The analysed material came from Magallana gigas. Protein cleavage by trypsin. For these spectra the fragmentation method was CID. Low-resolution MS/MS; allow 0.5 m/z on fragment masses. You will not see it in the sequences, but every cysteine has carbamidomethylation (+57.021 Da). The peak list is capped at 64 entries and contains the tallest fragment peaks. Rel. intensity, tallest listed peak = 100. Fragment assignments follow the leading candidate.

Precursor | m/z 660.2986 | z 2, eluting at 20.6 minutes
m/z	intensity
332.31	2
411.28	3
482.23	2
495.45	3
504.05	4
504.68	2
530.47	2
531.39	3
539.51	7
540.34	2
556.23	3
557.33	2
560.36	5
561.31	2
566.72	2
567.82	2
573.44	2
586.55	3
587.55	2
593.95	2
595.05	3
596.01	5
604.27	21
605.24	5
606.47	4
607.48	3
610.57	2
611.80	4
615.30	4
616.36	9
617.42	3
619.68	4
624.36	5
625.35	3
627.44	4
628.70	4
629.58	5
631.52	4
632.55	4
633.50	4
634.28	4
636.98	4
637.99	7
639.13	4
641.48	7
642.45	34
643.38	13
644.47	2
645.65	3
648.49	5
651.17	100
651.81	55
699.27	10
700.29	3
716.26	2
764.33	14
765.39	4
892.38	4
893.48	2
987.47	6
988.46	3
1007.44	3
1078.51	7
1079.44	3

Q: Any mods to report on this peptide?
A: No, nothing to report.

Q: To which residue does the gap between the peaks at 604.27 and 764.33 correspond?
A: The observed gap, 160.06, agrees with the residue mass of cysteine (C) with carbamidomethylation, 160.03.

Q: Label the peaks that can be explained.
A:
604.27  y6
764.33  y7 +C
892.38  y8 +Q
1007.44  y9 +D
1078.51  y10 +A
556.23  b5
716.26  b6 +C
411.28  b4-NH3
699.27  b6-NH3
651.17  parent-H2O 2+
605.24  y6 iso1
700.29  b6-NH3 iso1
765.39  y7 iso1
893.48  y8 iso1
1079.44  y10 iso1

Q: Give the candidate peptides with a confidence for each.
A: QIADQCPDSASK (secure, 99%)